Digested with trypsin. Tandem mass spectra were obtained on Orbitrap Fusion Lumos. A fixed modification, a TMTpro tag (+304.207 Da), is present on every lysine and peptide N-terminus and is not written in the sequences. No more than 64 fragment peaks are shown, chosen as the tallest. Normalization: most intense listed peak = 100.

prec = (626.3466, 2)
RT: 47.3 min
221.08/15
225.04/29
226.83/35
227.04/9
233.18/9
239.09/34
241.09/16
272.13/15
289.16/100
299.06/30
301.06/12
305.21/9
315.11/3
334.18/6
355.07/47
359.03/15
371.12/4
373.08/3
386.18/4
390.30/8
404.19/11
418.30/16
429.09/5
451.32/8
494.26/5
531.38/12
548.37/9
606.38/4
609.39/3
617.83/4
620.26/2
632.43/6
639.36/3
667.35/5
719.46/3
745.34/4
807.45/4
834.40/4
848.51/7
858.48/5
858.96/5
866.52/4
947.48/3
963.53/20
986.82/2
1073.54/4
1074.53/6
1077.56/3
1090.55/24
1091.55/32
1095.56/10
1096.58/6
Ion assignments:
| m/z | ion |
|---|---|
| 289.16 | y2 +NR |
| 404.19 | y3 +N[Deamidated] |
| 620.26 | y5 +SE |
| 834.40 | y7 +LT |
| 418.30 | b1 +I |
| 531.38 | b2 +L |
| 632.43 | b3 +T |
| 719.46 | b4 +S |
| 848.51 | b5 +E |
| 963.53 | b6 +N[Deamidated] |
| 1077.56 | b7 +N |
| 272.13 | y2-NH3 |
| 386.18 | y3-H2O |
| 390.30 | a1 |
| 617.83 | precursor-NH3++ |
| 305.21 | cleaved tag |
Suggested sequence: ILTSEN[Deamidated]NR 0.99
Calculated monoisotopic mass: 1250.6791 Da | Intensity explained: 35% | Backbone bonds with an ion: 7 of 7 | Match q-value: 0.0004 | Measured neutral mass: 1250.679 Da | Residues the ladder does not order: none